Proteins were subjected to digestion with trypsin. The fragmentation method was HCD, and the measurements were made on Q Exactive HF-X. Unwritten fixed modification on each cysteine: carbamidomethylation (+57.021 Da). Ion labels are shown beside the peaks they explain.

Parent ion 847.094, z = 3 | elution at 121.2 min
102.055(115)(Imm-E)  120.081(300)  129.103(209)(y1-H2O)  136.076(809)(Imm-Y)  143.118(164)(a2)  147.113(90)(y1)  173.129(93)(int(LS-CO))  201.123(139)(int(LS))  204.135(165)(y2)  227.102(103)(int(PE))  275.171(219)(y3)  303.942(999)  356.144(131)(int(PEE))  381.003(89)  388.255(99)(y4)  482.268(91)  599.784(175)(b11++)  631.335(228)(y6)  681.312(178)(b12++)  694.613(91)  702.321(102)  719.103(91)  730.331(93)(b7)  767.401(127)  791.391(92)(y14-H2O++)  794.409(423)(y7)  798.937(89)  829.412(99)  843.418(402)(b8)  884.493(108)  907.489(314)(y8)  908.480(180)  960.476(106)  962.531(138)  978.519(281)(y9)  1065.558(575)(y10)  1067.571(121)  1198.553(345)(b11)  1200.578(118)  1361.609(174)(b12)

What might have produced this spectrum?
GINDSKDLPEEYLSAIYNEIAGK (0.99)

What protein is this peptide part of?
Brefeldin A-inhibited guanine nucleotide-exchange protein 1 (Arfgef1, G3X9K3), residues 855 to 877.